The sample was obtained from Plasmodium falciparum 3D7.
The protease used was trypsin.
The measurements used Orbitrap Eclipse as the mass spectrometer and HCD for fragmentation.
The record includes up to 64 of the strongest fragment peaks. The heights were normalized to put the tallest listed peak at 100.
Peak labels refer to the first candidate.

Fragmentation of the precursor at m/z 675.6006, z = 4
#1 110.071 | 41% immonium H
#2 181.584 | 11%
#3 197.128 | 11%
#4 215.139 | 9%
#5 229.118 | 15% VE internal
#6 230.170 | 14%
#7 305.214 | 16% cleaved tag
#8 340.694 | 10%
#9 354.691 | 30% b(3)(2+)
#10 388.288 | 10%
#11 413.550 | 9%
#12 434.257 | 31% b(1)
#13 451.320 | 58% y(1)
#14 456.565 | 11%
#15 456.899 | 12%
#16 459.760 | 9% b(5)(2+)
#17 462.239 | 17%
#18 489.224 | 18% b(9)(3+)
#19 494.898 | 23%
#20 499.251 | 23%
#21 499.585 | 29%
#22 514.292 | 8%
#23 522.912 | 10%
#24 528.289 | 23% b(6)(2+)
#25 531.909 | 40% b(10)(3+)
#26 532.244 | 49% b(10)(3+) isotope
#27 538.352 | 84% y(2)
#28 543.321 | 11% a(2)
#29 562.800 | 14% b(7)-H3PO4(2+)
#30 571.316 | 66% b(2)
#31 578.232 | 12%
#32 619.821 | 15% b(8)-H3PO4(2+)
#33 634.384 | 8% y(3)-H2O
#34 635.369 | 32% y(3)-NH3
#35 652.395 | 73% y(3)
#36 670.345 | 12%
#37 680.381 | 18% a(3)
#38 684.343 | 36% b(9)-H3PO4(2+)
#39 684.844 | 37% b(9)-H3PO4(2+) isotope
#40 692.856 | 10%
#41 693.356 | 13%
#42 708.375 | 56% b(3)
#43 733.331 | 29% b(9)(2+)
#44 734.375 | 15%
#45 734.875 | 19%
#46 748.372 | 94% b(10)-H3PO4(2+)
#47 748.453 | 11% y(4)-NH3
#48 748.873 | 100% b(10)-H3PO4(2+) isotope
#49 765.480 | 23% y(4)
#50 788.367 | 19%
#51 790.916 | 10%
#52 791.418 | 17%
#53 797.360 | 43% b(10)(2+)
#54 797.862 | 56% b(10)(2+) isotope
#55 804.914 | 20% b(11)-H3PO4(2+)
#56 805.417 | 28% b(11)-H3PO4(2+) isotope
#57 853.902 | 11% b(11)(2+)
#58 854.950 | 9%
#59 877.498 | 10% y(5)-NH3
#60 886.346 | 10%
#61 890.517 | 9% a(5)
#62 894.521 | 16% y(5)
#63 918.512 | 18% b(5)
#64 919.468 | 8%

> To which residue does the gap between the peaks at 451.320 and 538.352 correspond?
A difference of 87.032 is observed; it matches serine (S), residue mass 87.032.

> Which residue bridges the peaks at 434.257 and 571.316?
Here the gap is 137.059, a match for histidine (H) with its residue mass of 137.059.

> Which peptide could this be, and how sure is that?
(+304.21)-EHHPIHS(+79.97)NEQIVELNSK(+304.21)
Assignment confidence: confident, 99%
Runners-up: none

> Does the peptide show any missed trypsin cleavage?
Missed cleavages: none.

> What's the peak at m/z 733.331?
The m/z 733.331 peak is b(9)(2+), meaning the first 9 residues (EHHPIHSNE), charge 2+.

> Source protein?
Uncharacterized protein (PF3D7_1313800, C0H5B3), residues 1866 to 1882.

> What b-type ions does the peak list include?
b1, b2, b3, b5, b6, b9, b10 and b11.